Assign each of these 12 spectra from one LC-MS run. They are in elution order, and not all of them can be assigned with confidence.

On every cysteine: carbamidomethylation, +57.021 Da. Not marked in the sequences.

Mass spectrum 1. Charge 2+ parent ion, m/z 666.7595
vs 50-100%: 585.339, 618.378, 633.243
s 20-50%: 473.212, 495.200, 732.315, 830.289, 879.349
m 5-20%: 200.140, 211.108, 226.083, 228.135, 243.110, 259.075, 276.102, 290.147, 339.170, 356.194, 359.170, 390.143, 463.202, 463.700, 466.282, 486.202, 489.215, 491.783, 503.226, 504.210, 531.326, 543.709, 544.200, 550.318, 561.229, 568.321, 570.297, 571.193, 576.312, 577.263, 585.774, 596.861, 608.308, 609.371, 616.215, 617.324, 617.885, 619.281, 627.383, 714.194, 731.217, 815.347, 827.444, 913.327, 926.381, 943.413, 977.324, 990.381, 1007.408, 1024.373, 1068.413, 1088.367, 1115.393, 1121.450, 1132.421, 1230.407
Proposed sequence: INQM(+15.99)VCNS(+79.97)DR, 0.99
Mods: oxidation on M4 and phosphorylation on S8; Calculated mass: 1331.4999 Da; Cleavages seen: 6 of 9
Fragment annotation: 200.140 = a2 | 211.108 = b2-NH3 | 228.135 = b2 | 290.147 = y2 | 339.170 = b3-NH3 | 356.194 = b3 | 359.170 = y3-H3PO4 | 390.143 = internal NQM(+15.99) | 473.212 = y4-H3PO4 | 486.202 = b4-NH3 | 489.215 = internal NQM(+15.99)V | 503.226 = b4 | 504.210 = y8-H3PO4(2+) | 561.229 = y9-H3PO4(2+) | 571.193 = y4 | 633.243 = y5-H3PO4 | 714.194 = y5-NH3 | 731.217 = y5 | 732.315 = y6-H3PO4 | 830.289 = y6 | 879.349 = y7-H3PO4 | 913.327 = y7-CH4SO | 977.324 = y7 | 1007.408 = y8-H3PO4 | 1088.367 = y8-NH3 | 1121.450 = y9-H3PO4

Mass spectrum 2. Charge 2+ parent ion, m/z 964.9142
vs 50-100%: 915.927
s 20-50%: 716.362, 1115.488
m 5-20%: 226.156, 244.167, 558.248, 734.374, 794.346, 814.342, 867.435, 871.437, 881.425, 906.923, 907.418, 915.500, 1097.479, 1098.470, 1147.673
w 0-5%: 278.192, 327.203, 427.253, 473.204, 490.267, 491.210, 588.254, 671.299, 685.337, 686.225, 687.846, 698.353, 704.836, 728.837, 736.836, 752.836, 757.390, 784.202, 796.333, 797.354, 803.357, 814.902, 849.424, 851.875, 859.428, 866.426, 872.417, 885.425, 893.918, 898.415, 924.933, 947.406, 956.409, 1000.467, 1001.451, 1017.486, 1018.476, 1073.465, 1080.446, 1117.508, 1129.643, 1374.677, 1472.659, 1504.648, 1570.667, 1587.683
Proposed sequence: RNREEEWDPEYT(+79.97)PK, 0.99
Mods: phosphorylation on T12; Calculated mass: 1927.8102 Da; Cleavages seen: 7 of 13
Fragment annotation: 226.156 = y2-H2O | 244.167 = y2 | 327.203 = y3-H3PO4 | 427.253 = b3 | 490.267 = y4-H3PO4 | 558.248 = b8(2+) | 588.254 = y4 | 671.299 = b10(2+) | 685.337 = b5 | 716.362 = y6-H3PO4 | 752.836 = b11(2+) | 794.346 = b12-H3PO4(2+) | 796.333 = y6-H2O | 797.354 = b6-NH3 | 814.342 = y6 | 915.927 = precursor-H3PO4(2+) | 956.409 = precursor-NH3(2+) | 1000.467 = b7 | 1017.486 = y8-H3PO4 | 1097.479 = b8-H2O | 1098.470 = b8-NH3 | 1115.488 = b8 | 1504.648 = b11 | 1587.683 = b12-H3PO4

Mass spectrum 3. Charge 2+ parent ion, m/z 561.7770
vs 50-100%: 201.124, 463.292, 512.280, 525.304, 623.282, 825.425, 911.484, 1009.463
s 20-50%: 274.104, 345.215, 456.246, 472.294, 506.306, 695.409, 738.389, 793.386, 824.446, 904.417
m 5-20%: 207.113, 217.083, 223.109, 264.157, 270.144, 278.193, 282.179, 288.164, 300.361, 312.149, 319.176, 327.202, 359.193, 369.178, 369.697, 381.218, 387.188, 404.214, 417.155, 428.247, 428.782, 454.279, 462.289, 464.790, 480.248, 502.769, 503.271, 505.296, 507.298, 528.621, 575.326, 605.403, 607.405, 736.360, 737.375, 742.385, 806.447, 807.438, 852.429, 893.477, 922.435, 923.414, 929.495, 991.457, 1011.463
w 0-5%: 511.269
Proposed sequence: ISEGLPT(+79.97)PTK, 0.98
Mods: phosphorylation on T7; Calculated mass: 1121.5370 Da; Cleavages seen: 6 of 9
Fragment annotation: 201.124 = b2 | 217.083 = internal SE | 274.104 = internal SEG | 327.202 = y3-H2O | 345.215 = y3 | 359.193 = a4 | 369.178 = b4-H2O | 387.188 = b4 | 428.247 = y4-H3PO4 | 456.246 = y9-H3PO4(2+) | 525.304 = y5-H3PO4 | 623.282 = y5 | 695.409 = y7-H3PO4 | 736.360 = y6 | 793.386 = y7 | 824.446 = y8-H3PO4 | 904.417 = y8-H2O | 911.484 = y9-H3PO4 | 922.435 = y8 | 991.457 = y9-H2O | 1009.463 = y9

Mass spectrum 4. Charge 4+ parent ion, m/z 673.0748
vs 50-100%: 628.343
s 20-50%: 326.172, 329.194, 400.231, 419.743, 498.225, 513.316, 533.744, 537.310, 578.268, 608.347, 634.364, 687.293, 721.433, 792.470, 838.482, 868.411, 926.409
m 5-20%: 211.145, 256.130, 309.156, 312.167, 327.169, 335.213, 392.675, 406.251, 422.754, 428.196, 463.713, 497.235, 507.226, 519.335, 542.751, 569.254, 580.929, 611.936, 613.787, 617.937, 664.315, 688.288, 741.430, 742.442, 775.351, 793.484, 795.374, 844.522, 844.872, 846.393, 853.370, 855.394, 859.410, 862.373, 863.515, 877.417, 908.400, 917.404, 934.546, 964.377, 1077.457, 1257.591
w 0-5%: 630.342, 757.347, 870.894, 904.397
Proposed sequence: APSATS(+79.97)PSGQLPHHSSTQPLDLAPGR, 0.65 or APSATSPS(+79.97)GQLPHHSSTQPLDLAPGR, 0.15 or APSAT(+79.97)SPSGQLPHHSSTQPLDLAPGR, 0.05 or none of these, 0.15
The fragments leave the site open.
Fragment annotation under the best match: 211.145 = internal LP | 256.130 = b3 | 309.156 = b4-H2O | 312.167 = y3-NH3 | 326.172 = internal PLD | 327.169 = b4 | 329.194 = y3 | 400.231 = y4 | 419.743 = y8(2+) | 497.235 = b6-H3PO4 | 513.316 = y5 | 617.937 = b18(3+) | 628.343 = y6 | 741.430 = y7 | 838.482 = y8 | 853.370 = b17-H2O(2+) | 862.373 = b17(2+) | 877.417 = b18-H3PO4(2+) | 917.404 = b18-H2O(2+) | 926.409 = b18(2+) | 964.377 = b10 | 1077.457 = b11

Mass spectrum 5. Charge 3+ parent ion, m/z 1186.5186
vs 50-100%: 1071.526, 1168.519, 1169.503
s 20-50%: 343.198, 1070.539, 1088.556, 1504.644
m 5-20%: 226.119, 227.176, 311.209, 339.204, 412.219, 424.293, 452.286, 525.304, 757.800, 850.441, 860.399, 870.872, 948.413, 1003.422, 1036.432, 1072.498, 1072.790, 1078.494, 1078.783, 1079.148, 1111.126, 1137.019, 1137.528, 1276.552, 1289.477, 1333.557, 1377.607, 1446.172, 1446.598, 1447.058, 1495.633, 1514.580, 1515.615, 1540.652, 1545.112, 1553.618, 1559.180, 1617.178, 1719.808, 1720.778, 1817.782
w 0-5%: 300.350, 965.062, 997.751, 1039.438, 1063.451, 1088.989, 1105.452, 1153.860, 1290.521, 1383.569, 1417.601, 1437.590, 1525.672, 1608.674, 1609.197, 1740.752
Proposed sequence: LLGPAPEDDGGHNDHSQPQASQDQDSHTLS(+79.97)PQV, 0.85 or none of these, 0.15
Mods: phosphorylation on S30; Calculated mass: 3556.5128 Da; Cleavages seen: 8 of 32
Fragment annotation: 226.119 = internal GPA | 227.176 = b2 | 339.204 = internal LGPA | 343.198 = y3 | 412.219 = y4-H3PO4 | 424.293 = a5 | 452.286 = b5 | 525.304 = y5-H3PO4 | 850.441 = y8-H3PO4 | 860.399 = y16-H3PO4(2+) | 870.872 = b17(2+) | 948.413 = y8 | 1063.451 = y9 | 1111.126 = y31(3+) | 1153.860 = precursor-H3PO4(3+) | 1276.552 = y24-H3PO4(2+) | 1417.601 = b27(2+) | 1504.644 = y28-H3PO4(2+) | 1525.672 = b15 | 1545.112 = y28-NH3(2+) | 1553.618 = y28(2+) | 1559.180 = b30-H3PO4(2+) | 1617.178 = y31-H3PO4(2+) | 1719.808 = y16-H3PO4 | 1740.752 = b17 | 1817.782 = y16

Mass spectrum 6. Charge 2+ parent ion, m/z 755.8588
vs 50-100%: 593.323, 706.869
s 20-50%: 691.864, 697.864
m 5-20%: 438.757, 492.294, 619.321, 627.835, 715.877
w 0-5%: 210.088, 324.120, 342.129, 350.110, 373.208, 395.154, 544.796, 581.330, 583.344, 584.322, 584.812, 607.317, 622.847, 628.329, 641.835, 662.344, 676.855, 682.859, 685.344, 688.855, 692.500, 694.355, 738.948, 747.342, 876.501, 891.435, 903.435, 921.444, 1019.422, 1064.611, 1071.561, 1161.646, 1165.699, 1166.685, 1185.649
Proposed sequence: ASS(+79.97)PPDRIDIFGR, 0.95
Mods: phosphorylation on S3; Calculated mass: 1509.6977 Da; Cleavages seen: 5 of 12
Fragment annotation: 438.757 = y7(2+) | 492.294 = y4 | 544.796 = y9(2+) | 584.322 = y10-H2O(2+) | 584.812 = y10-NH3(2+) | 593.323 = y10(2+) | 607.317 = y5 | 627.835 = y11-H3PO4(2+) | 694.355 = internal PPDRID | 706.869 = precursor-H3PO4(2+) | 747.342 = precursor-NH3(2+) | 876.501 = y7 | 921.444 = b9-H3PO4 | 1019.422 = b9 | 1071.561 = y9-NH3 | 1185.649 = y10

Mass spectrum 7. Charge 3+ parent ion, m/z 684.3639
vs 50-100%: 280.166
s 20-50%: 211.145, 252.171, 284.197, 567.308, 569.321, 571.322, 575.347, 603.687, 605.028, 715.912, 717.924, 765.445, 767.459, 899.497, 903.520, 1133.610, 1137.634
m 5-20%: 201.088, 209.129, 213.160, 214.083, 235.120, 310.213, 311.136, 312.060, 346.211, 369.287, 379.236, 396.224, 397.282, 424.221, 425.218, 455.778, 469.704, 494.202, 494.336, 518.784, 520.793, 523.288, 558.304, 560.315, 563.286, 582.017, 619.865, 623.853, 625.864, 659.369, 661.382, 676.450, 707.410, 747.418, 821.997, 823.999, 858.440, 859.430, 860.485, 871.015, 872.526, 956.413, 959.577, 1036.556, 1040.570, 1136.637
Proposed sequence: SGS(+79.97)PIVLALPHSQLPQAQK, 0.65 or S(+79.97)GSPIVLALPHSQLPQAQK, 0.30
The fragments leave the site open.
Fragment annotation under the best match: 214.083 = b3-H3PO4 | 284.197 = internal VLA | 310.213 = internal PIV | 311.136 = b4-H3PO4 | 312.060 = b3 | 346.211 = y3 | 397.282 = internal IVLA | 424.221 = b5-H3PO4 | 425.218 = internal PQAQ | 494.336 = internal PIVLA | 518.784 = y9(2+) | 523.288 = b6-H3PO4 | 558.304 = y10-H2O(2+) | 567.308 = y10(2+) | 571.322 = y5 | 623.853 = y11(2+) | 659.369 = y12(2+) | 707.410 = b8-H3PO4 | 715.912 = y13(2+) | 765.445 = y14(2+) | 899.497 = y8 | 1036.556 = y9 | 1133.610 = y10

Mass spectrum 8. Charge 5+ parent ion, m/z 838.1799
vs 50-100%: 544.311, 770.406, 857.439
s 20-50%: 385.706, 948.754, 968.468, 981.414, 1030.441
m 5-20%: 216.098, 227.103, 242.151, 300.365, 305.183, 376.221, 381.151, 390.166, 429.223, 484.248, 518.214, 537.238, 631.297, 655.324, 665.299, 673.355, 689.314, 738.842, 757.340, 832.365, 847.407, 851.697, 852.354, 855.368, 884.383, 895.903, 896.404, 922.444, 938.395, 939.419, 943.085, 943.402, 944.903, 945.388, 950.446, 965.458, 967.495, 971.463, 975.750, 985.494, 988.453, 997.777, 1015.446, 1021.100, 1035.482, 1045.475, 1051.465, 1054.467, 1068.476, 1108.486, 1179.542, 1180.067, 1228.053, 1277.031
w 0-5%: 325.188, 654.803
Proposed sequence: DQHHLGS(+79.97)PSRLS(+79.97)VGEQPDVTHDPYEFLQSPEPAASAK, 0.45 or DQHHLGS(+79.97)PS(+79.97)RLSVGEQPDVTHDPYEFLQSPEPAASAK, 0.45 or DQHHLGSPS(+79.97)RLS(+79.97)VGEQPDVTHDPYEFLQSPEPAASAK, 0.05
The fragments leave the site open.
Fragment annotation under the best match: 216.098 = a2 | 227.103 = internal PE | 242.151 = internal LQ | 305.183 = y3 | 376.221 = y4 | 381.151 = b3 | 385.706 = y8(2+) | 390.166 = internal PYE | 429.223 = y9(2+) | 484.248 = y10-H2O(2+) | 518.214 = b4 | 537.238 = internal PYEF | 544.311 = y6 | 631.297 = b5 | 654.803 = b11(2+) | 673.355 = y7 | 689.314 = b12-H3PO4(2+) | 738.842 = b13-H3PO4(2+) | 757.340 = b7-H3PO4 | 770.406 = y8 | 851.697 = b22(3+) | 857.439 = y9 | 895.903 = b16-H3PO4(2+) | 896.404 = b16-H3PO4(2+) M+1 | 938.395 = b24(3+) | 944.903 = b16(2+) | 967.495 = y10-H2O | 968.468 = y10-NH3 | 981.414 = b25(3+) | 985.494 = y10 | 1030.441 = b26(3+) | 1051.465 = b19-H3PO4(2+) | 1228.053 = b22-H3PO4(2+) | 1277.031 = b22(2+)

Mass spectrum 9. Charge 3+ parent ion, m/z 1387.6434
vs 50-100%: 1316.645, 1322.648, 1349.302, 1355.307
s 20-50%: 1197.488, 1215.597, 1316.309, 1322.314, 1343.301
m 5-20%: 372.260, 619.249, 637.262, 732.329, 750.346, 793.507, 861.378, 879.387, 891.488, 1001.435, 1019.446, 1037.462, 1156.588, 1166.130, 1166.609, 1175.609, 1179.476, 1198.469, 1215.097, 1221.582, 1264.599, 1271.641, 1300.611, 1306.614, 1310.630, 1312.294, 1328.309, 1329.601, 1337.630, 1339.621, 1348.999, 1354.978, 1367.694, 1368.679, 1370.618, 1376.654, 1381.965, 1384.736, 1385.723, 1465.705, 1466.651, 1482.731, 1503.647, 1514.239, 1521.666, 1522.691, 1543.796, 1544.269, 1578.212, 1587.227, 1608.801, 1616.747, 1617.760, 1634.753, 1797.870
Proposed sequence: EGPTDHLESACPLNLPLQNNHTAADMYLS(+79.97)PVRS(+79.97)PKK, 0.65 or EGPTDHLESACPLNLPLQNNHT(+79.97)AADMYLSPVRS(+79.97)PKK, 0.20 or none of these, 0.15
The fragments leave the site open.
Fragment annotation under the best match: 372.260 = y3 | 619.249 = b6-H2O | 637.262 = b6 | 732.329 = b7-H2O | 750.346 = b7 | 793.507 = y7-H3PO4 | 861.378 = b8-H2O | 879.387 = b8 | 891.488 = y7 | 1019.446 = b10-H2O | 1037.462 = b10 | 1179.476 = b11-H2O | 1197.488 = b11 | 1215.097 = y21-H3PO4(2+) | 1215.597 = y21-H3PO4(2+) M+1 | 1271.641 = y22-H3PO4(2+) | 1339.621 = b25-H2O(2+) | 1354.978 = precursor-H3PO4(3+) | 1367.694 = y11-H3PO4 | 1381.965 = precursor-NH3(3+) | 1482.731 = y25(2+) | 1503.647 = b14-H2O | 1521.666 = b14 | 1616.747 = b15-H2O | 1617.760 = b15-H2O M+1 | 1634.753 = b15

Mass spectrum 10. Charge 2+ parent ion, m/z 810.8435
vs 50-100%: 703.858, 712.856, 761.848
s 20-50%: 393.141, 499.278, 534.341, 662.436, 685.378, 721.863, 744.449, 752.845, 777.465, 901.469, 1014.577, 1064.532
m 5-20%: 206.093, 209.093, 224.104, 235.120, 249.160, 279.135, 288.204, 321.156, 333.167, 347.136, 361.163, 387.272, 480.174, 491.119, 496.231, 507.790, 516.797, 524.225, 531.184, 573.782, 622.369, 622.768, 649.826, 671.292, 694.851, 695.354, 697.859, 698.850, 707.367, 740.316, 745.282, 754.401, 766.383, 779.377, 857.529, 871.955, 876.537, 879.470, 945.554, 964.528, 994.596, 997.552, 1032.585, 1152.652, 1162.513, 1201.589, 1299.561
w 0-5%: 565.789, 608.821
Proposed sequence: (-17.03)-QPS(+79.97)DSS(+79.97)VDKFVLR, 0.98
Mods: cyclisation to pyroglutamate on the N-terminus, phosphorylation on S3 and phosphorylation on S6; Calculated mass: 1619.6634 Da; Cleavages seen: 8 of 12
Fragment annotation: 209.093 = b2 | 288.204 = y2 | 387.272 = y3 | 393.141 = b4-H3PO4 | 480.174 = b5-H3PO4 | 491.119 = b4 | 516.797 = y9-H3PO4(2+) | 534.341 = y4 | 565.789 = y9(2+) | 662.436 = y5 | 761.848 = precursor-H3PO4(2+) | 777.465 = y6 | 876.537 = y7 | 945.554 = y8-H3PO4 | 1032.585 = y9-H3PO4

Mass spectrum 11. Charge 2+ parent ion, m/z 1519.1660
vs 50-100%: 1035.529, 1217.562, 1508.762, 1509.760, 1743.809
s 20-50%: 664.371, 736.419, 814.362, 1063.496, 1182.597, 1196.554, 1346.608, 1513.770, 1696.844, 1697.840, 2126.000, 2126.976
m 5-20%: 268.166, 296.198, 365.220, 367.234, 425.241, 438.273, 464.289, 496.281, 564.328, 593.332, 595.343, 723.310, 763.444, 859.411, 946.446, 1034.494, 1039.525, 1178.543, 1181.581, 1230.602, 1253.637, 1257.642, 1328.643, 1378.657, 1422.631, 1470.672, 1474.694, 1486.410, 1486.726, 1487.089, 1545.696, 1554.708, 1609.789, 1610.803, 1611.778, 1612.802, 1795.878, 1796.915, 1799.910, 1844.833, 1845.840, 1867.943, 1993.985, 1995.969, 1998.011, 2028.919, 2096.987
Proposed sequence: AIGS(+79.97)GESETPPSTPTAQEPSSSGGFEFFR, 0.45 or AIGSGES(+79.97)ETPPSTPTAQEPSSSGGFEFFR, 0.35 or AIGSGESET(+79.97)PPSTPTAQEPSSSGGFEFFR, 0.10
The fragments leave the site open.
Fragment annotation under the best match: 814.362 = b9-H3PO4 | 859.411 = y7 | 946.446 = y8 | 1063.496 = y20(2+) | 1178.543 = y22(2+) | 1196.554 = b13-H3PO4 | 1217.562 = y11 | 1346.608 = y12 | 1545.696 = y14 | 1743.809 = y16 | 1844.833 = y17 | 1845.840 = y17 M+1 | 2028.919 = y19 | 2126.000 = y20

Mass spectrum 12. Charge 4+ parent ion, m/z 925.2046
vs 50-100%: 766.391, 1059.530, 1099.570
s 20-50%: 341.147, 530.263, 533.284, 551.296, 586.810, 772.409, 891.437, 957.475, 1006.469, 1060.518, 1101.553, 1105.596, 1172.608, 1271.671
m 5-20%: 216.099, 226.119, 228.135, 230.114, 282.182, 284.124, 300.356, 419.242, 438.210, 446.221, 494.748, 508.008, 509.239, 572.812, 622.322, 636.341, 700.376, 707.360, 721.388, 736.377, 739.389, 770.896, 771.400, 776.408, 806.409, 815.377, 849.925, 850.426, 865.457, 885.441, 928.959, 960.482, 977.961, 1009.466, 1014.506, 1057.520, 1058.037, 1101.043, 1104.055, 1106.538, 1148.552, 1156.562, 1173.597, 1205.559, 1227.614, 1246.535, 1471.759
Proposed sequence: AQHTLPQDPAIVQSSLGSASAS(+79.97)PFQPHVPYSPFR, 0.98
Mods: phosphorylation on S22; Calculated mass: 3696.7726 Da; Cleavages seen: 17 of 33
Fragment annotation: 216.099 = internal QS | 226.119 = internal PQ | 228.135 = internal VQ | 230.114 = internal ASA | 282.182 = internal PAI | 284.124 = internal DPA | 341.147 = internal PQD | 419.242 = y3 | 438.210 = b4 | 446.221 = b8(2+) | 494.748 = b9(2+) | 509.239 = internal PQDPA | 530.263 = b10(2+) | 533.284 = b5-H2O | 551.296 = b5 | 586.810 = b11(2+) | 622.322 = internal PQDPAI | 636.341 = b12(2+) | 700.376 = b13(2+) | 736.377 = y12(2+) | 766.391 = y6 | 770.896 = y13-H3PO4(2+) | 771.400 = y13-H3PO4(2+) M+1 | 776.408 = b7 | 806.409 = y14-H3PO4(2+) | 849.925 = y15-H3PO4(2+) | 850.426 = y15-H3PO4(2+) M+1 | 865.457 = y7 | 885.441 = y16-H3PO4(2+) | 891.437 = b8 | 928.959 = y17-H3PO4(2+) | 957.475 = y18-H3PO4(2+) | 977.961 = y17(2+) | 1006.469 = y18(2+) | 1057.520 = y20-H3PO4(2+) | 1059.530 = b10 | 1099.570 = y9 | 1101.043 = y21-H3PO4(2+) | 1172.608 = b11 | 1205.559 = y22-NH3(2+) | 1227.614 = y10 | 1271.671 = b12 | 1471.759 = y12

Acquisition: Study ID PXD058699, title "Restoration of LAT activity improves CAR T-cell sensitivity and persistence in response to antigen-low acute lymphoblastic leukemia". organism=Homo sapiens. Experimental condition: strain: Jurkat (CD22BBz CAR clone) co-incubated with NALM6; material: cells; time: 15 min co-incubation; extract: phosphopeptides (TiO2 and Fe-NTA enrichment); fraction: high pH fraction 11. Protease: trypsin. Note that the data were acquired on Q Exactive HF-X with HCD fragmentation.